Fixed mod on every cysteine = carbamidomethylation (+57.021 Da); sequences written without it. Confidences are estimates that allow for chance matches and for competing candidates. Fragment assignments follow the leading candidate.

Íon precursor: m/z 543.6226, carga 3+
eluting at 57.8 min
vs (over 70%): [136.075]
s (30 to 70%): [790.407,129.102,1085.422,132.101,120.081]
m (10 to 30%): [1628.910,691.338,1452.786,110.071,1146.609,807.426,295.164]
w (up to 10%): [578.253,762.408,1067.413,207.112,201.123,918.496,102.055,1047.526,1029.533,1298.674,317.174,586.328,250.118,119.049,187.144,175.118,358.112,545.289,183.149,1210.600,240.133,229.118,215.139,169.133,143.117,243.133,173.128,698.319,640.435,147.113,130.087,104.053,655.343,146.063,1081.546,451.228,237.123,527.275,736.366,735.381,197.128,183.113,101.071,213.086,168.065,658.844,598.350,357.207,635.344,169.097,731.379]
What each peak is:
102.055 → Imm-E
132.101 → y1
136.075 → Imm-Y
201.123 → internal EV-28
215.139 → internal EI-28
229.118 → internal EV
243.133 → internal EI
295.164 → y2
578.253 → b4
655.343 → y11(2+)
658.844 → b11-18(2+)
691.338 → b5
762.408 → a6
790.407 → b6
918.496 → b7
1029.533 → b8-18
1047.526 → b8
1146.609 → b9
Top candidate: RYEEIVKEVSTYI (almost certain, 99%)
PTMs: none
Chemical formula: C74H117N17O24
Error: +0.1 ppm
Share of listed intensity explained: 48%
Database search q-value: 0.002
Protein: Elongation factor 1-alpha 1 (Eef1a1, P10126)
Residues: 166-178
Precursor neutral mass: 1627.846 Da
Residues the ladder does not order: R1-Y2, S10-T11

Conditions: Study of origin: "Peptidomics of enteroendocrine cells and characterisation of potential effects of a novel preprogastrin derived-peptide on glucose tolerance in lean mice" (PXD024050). The sample was taken from Mus musculus. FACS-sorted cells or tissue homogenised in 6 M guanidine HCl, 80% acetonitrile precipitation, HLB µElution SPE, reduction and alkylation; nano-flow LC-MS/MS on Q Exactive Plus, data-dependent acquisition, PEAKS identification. No digest: the peptides were measured without adding a protease.